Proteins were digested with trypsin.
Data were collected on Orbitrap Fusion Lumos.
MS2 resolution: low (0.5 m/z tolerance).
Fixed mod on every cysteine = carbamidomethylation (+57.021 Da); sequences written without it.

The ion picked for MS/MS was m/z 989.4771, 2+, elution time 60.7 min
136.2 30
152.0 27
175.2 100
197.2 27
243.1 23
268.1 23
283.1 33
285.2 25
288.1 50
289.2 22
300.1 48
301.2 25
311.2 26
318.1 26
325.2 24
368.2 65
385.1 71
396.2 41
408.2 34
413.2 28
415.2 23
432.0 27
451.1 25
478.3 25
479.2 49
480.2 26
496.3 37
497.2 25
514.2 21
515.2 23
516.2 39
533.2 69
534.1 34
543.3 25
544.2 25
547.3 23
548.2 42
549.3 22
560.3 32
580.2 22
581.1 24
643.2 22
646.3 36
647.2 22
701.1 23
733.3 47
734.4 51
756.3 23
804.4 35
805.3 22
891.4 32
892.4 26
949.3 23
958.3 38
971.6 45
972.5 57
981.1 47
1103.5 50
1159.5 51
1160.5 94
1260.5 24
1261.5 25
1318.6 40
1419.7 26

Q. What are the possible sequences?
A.
* GANGLM[+15.9949]TGTGNPSASINMIR, 0.99

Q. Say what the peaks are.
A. 175.2 (y1), 288.1 (y2), 533.2 (y4), 646.3 (y5), 733.3 (y6), 804.4 (y7), 891.4 (y8), 1159.5 (y11), 580.2 (y11^2+), 1260.5 (y12), 243.1 (b3), 300.1 (b4), 413.2 (b5), 560.3 (b6), 515.2 (y4-H2O), 516.2 (y4-NH3), 283.1 (b4-NH3), 396.2 (b5-NH3), 543.3 (b6-NH3), 643.2 (b7-H2O), 701.1 (b8-NH3 or y14-H2O^2+), 805.3 (y7 13C)

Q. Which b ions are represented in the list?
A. b3, b4, b5 and b6.

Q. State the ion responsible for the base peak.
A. What appears at m/z 175.2 is y1, namely the last residue (R), charge 1+.